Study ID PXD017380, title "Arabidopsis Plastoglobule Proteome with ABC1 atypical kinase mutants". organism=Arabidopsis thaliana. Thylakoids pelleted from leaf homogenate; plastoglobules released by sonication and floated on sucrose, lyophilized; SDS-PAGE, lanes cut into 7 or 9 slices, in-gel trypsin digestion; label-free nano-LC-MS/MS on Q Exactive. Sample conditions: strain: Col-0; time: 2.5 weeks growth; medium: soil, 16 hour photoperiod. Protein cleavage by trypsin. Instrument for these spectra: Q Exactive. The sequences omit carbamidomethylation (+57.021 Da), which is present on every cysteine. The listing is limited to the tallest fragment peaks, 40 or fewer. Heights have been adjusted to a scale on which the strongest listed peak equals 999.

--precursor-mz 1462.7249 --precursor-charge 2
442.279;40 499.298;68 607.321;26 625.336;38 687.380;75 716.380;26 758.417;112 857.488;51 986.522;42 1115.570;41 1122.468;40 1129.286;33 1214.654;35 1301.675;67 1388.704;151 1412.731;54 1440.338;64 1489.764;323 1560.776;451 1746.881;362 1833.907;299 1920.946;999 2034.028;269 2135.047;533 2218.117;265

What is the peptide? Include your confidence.
1) AASAAGTIM(ox)TLSSWATSSVEEVASTGPGIR, probability 0.99

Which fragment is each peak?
[(442.279, "y4"), (499.298, "y5"), (687.380, "y7"), (758.417, "y8"), (857.488, "y9"), (986.522, "y10"), (1115.570, "y11"), (1214.654, "y12"), (1301.675, "y13"), (1388.704, "y14"), (1489.764, "y15"), (1560.776, "y16"), (1746.881, "y17"), (1833.907, "y18"), (1920.946, "y19"), (2034.028, "y20"), (2135.047, "y21"), (2218.117, "y22-CH4SO"), (625.336, "b8-H2O")]